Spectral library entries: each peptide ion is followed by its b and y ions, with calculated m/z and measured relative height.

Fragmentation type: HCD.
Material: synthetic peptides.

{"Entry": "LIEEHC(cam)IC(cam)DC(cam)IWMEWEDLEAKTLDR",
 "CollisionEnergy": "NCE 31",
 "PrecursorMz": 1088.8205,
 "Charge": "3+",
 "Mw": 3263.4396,
 "ms2": [[175.119,66,"y1"],[227.175,27,"b2"],[352.208,9,"y6++"],[356.218,9,"b3"],[403.230,16,"y3"],[473.272,17,"y8++"],[485.261,8,"b4"],[504.278,42,"y4"],[530.785,12,"y9++"],[585.750,12,"b9++"],[595.307,12,"y10++"],[622.320,18,"b5"],[632.373,40,"y5"],[665.765,27,"b10++"],[688.346,24,"y11++"],[703.410,76,"y6"],[722.307,17,"b11++"],[752.868,15,"y12++"],[782.350,32,"b6"],[815.347,30,"b12++"],[818.388,29,"y13++"],[832.452,64,"y7"],[880.867,14,"b13++"],[895.434,39,"b7"],[911.427,38,"y14++"],[945.536,63,"y8"],[1055.465,12,"b8"],[1060.563,100,"y9"],[1170.492,35,"b9"],[1189.606,87,"y10"],[1330.522,44,"b10"],[1375.685,86,"y11"],[1443.607,87,"b11"],[1504.728,73,"y12"],[1629.686,29,"b12"],[1635.768,39,"y13"],[1821.848,25,"y14"]]}

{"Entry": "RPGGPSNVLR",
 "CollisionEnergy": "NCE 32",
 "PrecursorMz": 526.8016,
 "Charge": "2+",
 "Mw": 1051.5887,
 "ms2": [[175.119,100,"y1"],[254.161,9,"b2"],[288.203,5,"y2"],[333.670,7,"b7++"],[343.203,4,"y6++"],[368.204,4,"b4"],[383.204,16,"b8++"],[387.271,3,"y3"],[439.746,5,"b9++"],[448.751,33,"y9++"],[552.289,5,"b6"],[666.332,39,"b7"],[685.399,6,"y6"],[742.421,7,"y7"],[765.400,46,"b8"],[799.442,20,"y8"],[878.484,68,"b9"],[896.495,100,"y9"]]}

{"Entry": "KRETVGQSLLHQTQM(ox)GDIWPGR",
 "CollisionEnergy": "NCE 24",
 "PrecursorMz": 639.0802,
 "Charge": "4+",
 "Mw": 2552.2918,
 "ms2": [[165.100,8,"y3++"],[175.119,11,"y1"],[232.140,7,"y2"],[258.140,15,"y4++"],[314.682,9,"y5++"],[329.193,100,"y3"],[400.225,8,"b7++"],[417.239,4,"b11+++"],[443.741,5,"b8++"],[459.925,9,"b12+++"],[474.224,12,"y8++"],[493.607,7,"b13+++"],[500.283,11,"b9++"],[515.273,82,"y4"],[536.294,24,"b14+++"],[538.253,5,"y9++"],[585.305,31,"b15+++"],[604.312,11,"b16+++"],[625.354,7,"b11++"],[628.357,46,"y5"],[642.655,71,"b17+++"],[680.342,8,"y18+++"],[680.349,8,"b18+++"],[739.907,9,"b13++"],[742.376,16,"b19+++"],[743.383,22,"y6"],[800.405,34,"y7"],[803.937,31,"b14++"],[877.936,11,"y15++"],[963.479,36,"b17++"],[1020.010,25,"y18++"],[1020.021,25,"b18++"]]}

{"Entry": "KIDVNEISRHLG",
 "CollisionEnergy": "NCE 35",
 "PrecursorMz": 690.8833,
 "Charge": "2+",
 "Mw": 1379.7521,
 "ms2": [[189.123,4,"y2"],[242.186,14,"b2"],[326.182,22,"y3"],[357.213,22,"b3"],[456.282,4,"b4"],[463.246,3,"y8++"],[482.283,6,"y4"],[569.315,31,"y5"],[570.294,12,"y10++"],[596.825,11,"b10++"],[626.836,5,"y11++"],[653.367,13,"b11++"],[682.399,46,"y6"],[699.367,7,"b6"],[811.442,29,"y7"],[812.451,9,"b7"],[925.485,77,"y8"],[1024.553,54,"y9"],[1055.584,8,"b9"],[1139.580,100,"y10"],[1252.664,25,"y11"]]}

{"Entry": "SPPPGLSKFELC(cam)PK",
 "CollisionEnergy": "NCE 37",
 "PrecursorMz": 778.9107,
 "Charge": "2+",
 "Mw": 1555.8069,
 "ms2": [[147.113,27,"y1"],[185.092,97,"b2"],[244.166,100,"y2"],[282.145,34,"b3"],[404.196,27,"y3"],[517.280,16,"y4"],[589.816,8,"y10++"],[638.342,57,"y11++"],[646.323,8,"y5"],[686.868,99,"y12++"],[735.395,23,"y13++"],[793.391,24,"y6"],[921.486,8,"y7"],[1008.518,29,"y8"],[1178.624,24,"y10"],[1275.677,79,"y11"],[1372.729,82,"y12"]]}

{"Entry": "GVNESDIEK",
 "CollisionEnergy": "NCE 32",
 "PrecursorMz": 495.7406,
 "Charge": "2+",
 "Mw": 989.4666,
 "ms2": [[147.113,16,"y1"],[157.097,42,"b2"],[271.140,8,"b3"],[276.155,22,"y2"],[296.153,1,"y5++"],[389.239,18,"y3"],[400.183,5,"b4"],[417.696,2,"y7++"],[467.230,1,"y8++"],[504.266,13,"y4"],[591.298,49,"y5"],[720.341,26,"y6"],[834.384,100,"y7"],[844.368,1,"b8"]]}

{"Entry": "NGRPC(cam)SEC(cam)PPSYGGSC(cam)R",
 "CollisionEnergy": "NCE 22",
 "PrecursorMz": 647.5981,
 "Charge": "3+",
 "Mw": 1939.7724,
 "ms2": [[328.173,3,"b3"],[350.148,2,"y6++"],[401.169,2,"b7++"],[442.190,2,"y8++"],[479.203,3,"y4"],[481.184,26,"b8++"],[490.716,100,"y9++"],[529.711,12,"b9++"],[536.225,13,"y5"],[570.732,9,"y10++"],[578.237,4,"b10++"],[585.256,1,"b5"],[621.753,7,"b11++"],[699.288,10,"y6"],[703.285,4,"b12++"],[731.796,2,"b13++"],[786.320,4,"y7"],[801.331,10,"b7"],[807.311,3,"y14++"],[883.373,21,"y8"],[885.361,1,"y15++"],[961.361,48,"b8"],[980.425,22,"y9"],[1140.456,1,"y10"]]}

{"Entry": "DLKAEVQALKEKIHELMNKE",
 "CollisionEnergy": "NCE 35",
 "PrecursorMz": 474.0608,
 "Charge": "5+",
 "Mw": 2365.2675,
 "ms2": [[148.060,45,"y1"],[229.118,13,"b2"],[276.155,37,"y2"],[279.150,6,"b5++"],[328.684,3,"b6++"],[357.213,6,"b3"],[390.198,24,"y3"],[424.220,13,"y10+++"],[428.250,37,"b4"],[450.716,18,"y7++"],[466.919,13,"y11+++"],[504.613,19,"y12+++"],[521.239,20,"y4"],[528.292,55,"y13+++"],[557.293,100,"b5"],[570.978,20,"y14+++"],[571.305,24,"y9++"],[578.325,11,"b15+++"],[604.001,13,"y15+++"],[616.019,10,"b16+++"],[634.323,24,"y5"],[635.827,19,"y10++"],[656.361,22,"b6"],[670.694,23,"y17+++"],[699.874,24,"y11++"],[713.393,5,"y18+++"],[756.416,13,"y12++"],[763.365,13,"y6"],[791.935,12,"y13++"],[900.424,8,"y7"]]}

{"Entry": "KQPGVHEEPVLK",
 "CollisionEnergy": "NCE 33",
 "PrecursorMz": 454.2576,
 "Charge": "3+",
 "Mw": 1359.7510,
 "ms2": [[147.113,57,"y1"],[228.663,1,"y4++"],[257.161,12,"b2"],[260.197,38,"y2"],[324.185,5,"b6++"],[359.265,3,"y3"],[388.706,5,"b7++"],[411.235,1,"b4"],[426.235,32,"y7++"],[453.227,23,"b8++"],[456.318,30,"y4"],[475.769,5,"y8++"],[501.754,24,"b9++"],[504.280,11,"y9++"],[510.303,9,"b5"],[551.288,9,"b10++"],[552.806,100,"y10++"],[585.361,8,"y5"],[607.830,18,"b11++"],[616.835,1,"y11++"],[647.362,2,"b6"],[714.403,22,"y6"],[776.405,2,"b7"],[851.462,18,"y7"],[905.448,8,"b8"],[950.531,2,"y8"],[1007.552,5,"y9"],[1101.569,3,"b10"]]}

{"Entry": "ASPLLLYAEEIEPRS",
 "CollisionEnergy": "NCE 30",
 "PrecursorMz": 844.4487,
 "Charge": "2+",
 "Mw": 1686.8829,
 "ms2": [[159.076,2,"b2"],[256.129,8,"b3"],[262.151,2,"y2"],[359.204,71,"y3"],[369.213,31,"b4"],[482.297,37,"b5"],[488.246,22,"y4"],[547.262,1,"y9++"],[595.381,22,"b6"],[601.330,16,"y5"],[730.373,16,"y6"],[758.445,8,"b7"],[765.414,14,"y13++"],[829.482,4,"b8"],[859.416,32,"y7"],[930.453,61,"y8"],[958.524,3,"b9"],[1087.567,3,"b10"],[1093.516,100,"y9"],[1200.651,1,"b11"],[1206.600,68,"y10"],[1319.684,27,"y11"],[1432.768,4,"y12"],[1529.821,2,"y13"]]}

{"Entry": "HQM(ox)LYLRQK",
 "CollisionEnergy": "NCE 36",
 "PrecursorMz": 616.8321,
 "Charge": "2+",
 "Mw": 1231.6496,
 "ms2": [[147.113,9,"y1"],[266.125,100,"b2"],[431.272,21,"y3"],[544.357,22,"y4"],[548.303,7,"y8++"],[707.420,47,"y5"],[820.504,61,"y6"],[967.539,52,"y7"],[1095.598,35,"y8"]]}

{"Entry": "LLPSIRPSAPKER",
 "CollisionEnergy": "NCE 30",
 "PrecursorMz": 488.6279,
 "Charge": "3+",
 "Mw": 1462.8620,
 "ms2": [[175.119,4,"y1"],[227.175,6,"b2"],[265.158,1,"y4++"],[432.257,1,"y3"],[470.770,1,"y8++"],[527.312,3,"y9++"],[529.309,1,"y4"],[570.828,16,"y10++"],[619.354,100,"y11++"],[675.896,2,"y12++"],[784.431,2,"y7"]]}

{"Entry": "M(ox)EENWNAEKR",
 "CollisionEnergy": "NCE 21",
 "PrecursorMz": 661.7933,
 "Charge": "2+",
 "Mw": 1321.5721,
 "ms2": [[175.119,35,"y1"],[277.085,50,"b2"],[303.214,100,"y2"],[406.128,53,"b3"],[432.257,16,"y3"],[503.294,20,"y4"],[520.171,22,"b4"],[523.754,63,"y8++"],[617.337,48,"y5"],[706.250,32,"b5"],[803.416,42,"y6"],[820.293,9,"b6"],[917.459,60,"y7"],[1020.373,36,"b8"],[1046.501,53,"y8"],[1148.468,10,"b9"]]}